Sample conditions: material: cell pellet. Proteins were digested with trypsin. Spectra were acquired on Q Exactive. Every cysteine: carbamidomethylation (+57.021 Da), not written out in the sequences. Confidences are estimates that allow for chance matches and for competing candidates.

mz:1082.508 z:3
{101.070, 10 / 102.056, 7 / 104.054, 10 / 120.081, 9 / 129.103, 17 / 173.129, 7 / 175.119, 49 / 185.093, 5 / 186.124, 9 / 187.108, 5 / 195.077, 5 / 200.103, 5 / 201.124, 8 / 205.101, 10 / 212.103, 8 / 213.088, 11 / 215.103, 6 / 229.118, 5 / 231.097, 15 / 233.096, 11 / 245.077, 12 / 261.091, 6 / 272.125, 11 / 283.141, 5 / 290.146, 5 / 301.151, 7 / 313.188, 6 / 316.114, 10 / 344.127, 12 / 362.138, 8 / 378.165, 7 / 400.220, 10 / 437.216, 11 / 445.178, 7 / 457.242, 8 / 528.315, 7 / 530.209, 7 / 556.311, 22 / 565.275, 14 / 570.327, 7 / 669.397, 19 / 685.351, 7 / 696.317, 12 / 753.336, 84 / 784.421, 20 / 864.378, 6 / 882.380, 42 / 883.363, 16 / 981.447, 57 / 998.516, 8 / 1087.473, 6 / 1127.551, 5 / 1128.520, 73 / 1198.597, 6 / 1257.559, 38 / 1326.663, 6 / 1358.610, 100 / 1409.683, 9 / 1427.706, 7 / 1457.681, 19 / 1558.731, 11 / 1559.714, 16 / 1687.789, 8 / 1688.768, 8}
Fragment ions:
175.119	y1 +R
290.146	y2 +D
437.216	y3 +F
565.275	y4 +Q
283.141	y4++
696.317	y5 +M
753.336	y6 +G
882.380	y7 +E
981.447	y8 +V
1128.520	y9 +F
1257.559	y10 +E
1358.610	y11 +T
1457.681	y12 +V
400.220	b4
457.242	b5 +G
556.311	b6 +V
669.397	b7 +I
784.421	b8 +D
998.516	b10 +VD
1127.551	b11 +E
1198.597	b12 +A
1326.663	b13 +Q
1427.706	b14 +T
1687.789	b16 +ME
1409.683	b14-H2O
129.103	a2
528.315	a6
173.129	TV-CO internal
186.124	GK internal
187.108	DV-CO internal
200.103	AQ internal
201.124	TV internal
205.101	TM-CO internal
213.088	ET-H2O internal
215.103	DV internal
229.118	ID internal
231.097	ET internal
233.096	TM internal
245.077	DE internal
261.091	ME internal
272.125	DGV internal
301.151	GKD internal
316.114	DEA internal
344.127	TME-H2O internal
362.138	TME internal
378.165	TEF internal
101.070	Q immonium
102.056	E immonium
104.054	M immonium
120.081	F immonium
ID: VGKDGVIDVDEAQTMETVTEFVEGMQFDR
P(correct): 99%
Monoisotopic mass: 3244.4904 Da; Matched intensity: 88%; Backbone bonds with an ion: 23 of 28; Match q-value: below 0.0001; From protein: Chaperonin GroEL (groL, A0A0B7GQ81); Residues: 168-196